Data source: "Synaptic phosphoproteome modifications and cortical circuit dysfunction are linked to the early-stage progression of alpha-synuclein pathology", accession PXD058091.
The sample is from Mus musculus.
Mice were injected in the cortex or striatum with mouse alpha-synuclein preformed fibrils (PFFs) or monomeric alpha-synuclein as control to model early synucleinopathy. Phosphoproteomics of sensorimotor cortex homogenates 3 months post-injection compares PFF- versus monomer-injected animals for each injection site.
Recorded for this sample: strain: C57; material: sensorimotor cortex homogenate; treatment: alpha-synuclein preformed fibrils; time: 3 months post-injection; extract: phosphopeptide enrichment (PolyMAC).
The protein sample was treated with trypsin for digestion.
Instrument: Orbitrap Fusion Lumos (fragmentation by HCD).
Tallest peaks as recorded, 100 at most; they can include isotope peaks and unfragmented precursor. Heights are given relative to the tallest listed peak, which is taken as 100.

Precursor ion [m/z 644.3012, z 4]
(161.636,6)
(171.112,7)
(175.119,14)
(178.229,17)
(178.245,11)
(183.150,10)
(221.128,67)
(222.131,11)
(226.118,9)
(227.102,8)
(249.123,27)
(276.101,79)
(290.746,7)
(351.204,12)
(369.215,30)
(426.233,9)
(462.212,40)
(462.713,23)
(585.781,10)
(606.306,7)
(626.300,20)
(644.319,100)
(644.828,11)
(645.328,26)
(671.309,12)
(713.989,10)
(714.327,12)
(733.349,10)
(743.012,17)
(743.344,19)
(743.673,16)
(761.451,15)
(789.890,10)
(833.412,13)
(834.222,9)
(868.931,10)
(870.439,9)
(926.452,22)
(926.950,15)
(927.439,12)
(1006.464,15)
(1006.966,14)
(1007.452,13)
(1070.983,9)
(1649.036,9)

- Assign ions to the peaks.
  y1 at 175.119; y7^2 at 462.212; y11^2 at 733.349; y12^2 at 789.890; y13^2 at 833.412; y14^2 at 868.931; y15^2 at 926.452; y16^2 at 1006.464; y16^3 at 671.309; y18^3 at 713.989; y19^3 at 743.012; b2 at 249.123; a2 at 221.128; a2 M+1 at 222.131; y7^2 M+1 at 462.713; y18^3 M+1 at 714.327; y19^3 M+1 at 743.344; y19^3 M+2 at 743.673; y15^2 M+1 at 926.950; y16^2 M+1 at 1006.966

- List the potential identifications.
    TFVSGAC[+57.0215]DASIKLWDVRDSMC[+57.0215]R	99%

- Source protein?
  Guanine nucleotide-binding protein G(I)/G(S)/G(T) subunit beta-2 (Gnb2, P62880), residues 198 to 219.

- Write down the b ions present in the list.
  b2.